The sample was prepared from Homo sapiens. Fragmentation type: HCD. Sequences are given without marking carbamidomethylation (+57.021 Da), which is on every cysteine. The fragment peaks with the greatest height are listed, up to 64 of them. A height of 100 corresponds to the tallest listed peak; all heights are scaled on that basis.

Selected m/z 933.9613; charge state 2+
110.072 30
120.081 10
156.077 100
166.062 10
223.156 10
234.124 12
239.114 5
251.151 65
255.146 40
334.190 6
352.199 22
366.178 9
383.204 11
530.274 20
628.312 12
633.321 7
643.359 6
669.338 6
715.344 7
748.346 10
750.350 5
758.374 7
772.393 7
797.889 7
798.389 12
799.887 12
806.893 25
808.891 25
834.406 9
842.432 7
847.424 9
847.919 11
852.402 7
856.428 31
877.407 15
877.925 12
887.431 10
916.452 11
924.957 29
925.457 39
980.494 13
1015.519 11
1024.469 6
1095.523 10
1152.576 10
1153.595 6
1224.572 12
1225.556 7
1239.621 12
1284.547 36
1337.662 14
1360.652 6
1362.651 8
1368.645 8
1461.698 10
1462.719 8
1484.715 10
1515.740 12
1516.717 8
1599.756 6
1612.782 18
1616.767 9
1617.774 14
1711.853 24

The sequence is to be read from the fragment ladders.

The neutral mass is 1865.908 Da for the 2+ precursor at m/z 933.9613.

y series, C-terminal end first, starting from the mass of water plus a proton (19.018):
y1 156.077: +137.059 = H
y2 255.146: +99.069 = V
y3 383.204: +128.058 = Q
y4 530.274: +147.070 = F
y5 643.359: +113.085 = L/I
y6 772.393: +129.034 = E
y7 887.431: +115.038 = D
y8 1015.519: +128.088 = K
y9 1152.576: +137.057 = H
y10 1239.621: +87.045 = S
y11 1368.645: +129.024 = E
y13 1616.767: +248.122 = a gap that could be F + T
End of the y ladder to MH+: 250.15 = a gap that could be H + L/I

b ions: N-terminus first, starting mass one proton (1.007):
b2 251.151: +250.144 = a gap that could be H + L/I
b3 352.199: +101.048 = T
b5 628.312: +276.113 = a gap that could be E + F
b6 715.344: +87.032 = S
b7 852.402: +137.058 = H
b8 980.494: +128.092 = K
b9 1095.523: +115.029 = D
b10 1224.572: +129.049 = E
b11 1337.662: +113.090 = L/I
b12 1484.715: +147.053 = F
b13 1612.782: +128.067 = Q
b14 1711.853: +99.071 = V
MH+ less water exceeds the last b ion by 137.05, corresponding to H

Across the two ladders, b 352.199 to the complement of y 1368.645: 147.08 = F

What the steps support is [250.144]TFESHKDELFQVH; they leave the rest open. L is written for L/I.

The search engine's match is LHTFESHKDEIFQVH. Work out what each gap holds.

250.144: LH, 250.143 by calculation
Total: 1865.906 Da calculated, 1865.908 Da from the precursor.

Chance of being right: 0.99
Ions assigned: 110.072: Imm-H, 120.081: Imm-F, 156.077: y1, 223.156: a2, 239.114: int(HT), 251.151: b2, 255.146: y2, 334.190: b3-H2O, 352.199: b3, 366.178: y3-NH3, 383.204: y3, 530.274: y4, 628.312: b5, 643.359: y5, 669.338: b11(2+), 715.344: b6, 758.374: y12(2+), 772.393: y6, 797.889: b13-H2O(2+), 798.389: b13-NH3(2+), 799.887: y13-H2O(2+), 806.893: b13(2+), 808.891: y13(2+), 847.424: b14-H2O(2+), 847.919: b14-NH3(2+), 852.402: b7, 856.428: b14(2+), 877.407: y14(2+), 887.431: y7, 924.957: parent-H2O(2+), 925.457: parent-NH3(2+), 980.494: b8, 1015.519: y8, 1095.523: b9, 1152.576: y9, 1224.572: b10, 1239.621: y10, 1337.662: b11, 1368.645: y11, 1484.715: b12, 1515.740: y12, 1599.756: y13-NH3, 1612.782: b13, 1616.767: y13, 1617.774: y13 isotope, 1711.853: b14